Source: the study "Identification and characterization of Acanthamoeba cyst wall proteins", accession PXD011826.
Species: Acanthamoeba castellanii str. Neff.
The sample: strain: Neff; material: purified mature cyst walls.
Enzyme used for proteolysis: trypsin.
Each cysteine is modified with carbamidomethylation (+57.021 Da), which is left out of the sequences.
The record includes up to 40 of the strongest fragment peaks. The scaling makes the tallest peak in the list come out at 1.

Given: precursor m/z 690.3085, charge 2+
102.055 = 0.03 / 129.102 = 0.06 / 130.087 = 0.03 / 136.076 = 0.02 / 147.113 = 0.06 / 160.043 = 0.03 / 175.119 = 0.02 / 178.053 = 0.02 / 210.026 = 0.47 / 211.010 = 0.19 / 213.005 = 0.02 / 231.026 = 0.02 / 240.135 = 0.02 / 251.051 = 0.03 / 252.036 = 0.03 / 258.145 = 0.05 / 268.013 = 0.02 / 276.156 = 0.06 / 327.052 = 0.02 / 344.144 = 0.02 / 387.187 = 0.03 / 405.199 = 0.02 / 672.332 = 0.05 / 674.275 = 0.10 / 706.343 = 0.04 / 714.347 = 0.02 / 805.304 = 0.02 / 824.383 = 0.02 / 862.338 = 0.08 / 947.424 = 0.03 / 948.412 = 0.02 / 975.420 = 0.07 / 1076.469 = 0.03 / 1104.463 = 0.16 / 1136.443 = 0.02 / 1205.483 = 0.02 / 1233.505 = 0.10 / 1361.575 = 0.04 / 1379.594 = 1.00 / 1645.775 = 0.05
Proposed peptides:
* SRGEEDMGLEEK (99%)
Modifications: none | Calculated monoisotopic mass: 1378.6035 Da | Mass error: -0.7 ppm | Observed mass: 1378.602 Da
Identified fragments: 147.113: y1; 276.156: y2; 405.199: y3; 706.343: y6; 674.275: b6; 862.338: b8; 975.420: b9; 1104.463: b10; 1233.505: b11; 129.102: y1-H2O; 130.087: y1-NH3; 258.145: y2-H2O; 387.187: y3-H2O; 947.424: a9; 1076.469: a10; 102.055: immonium E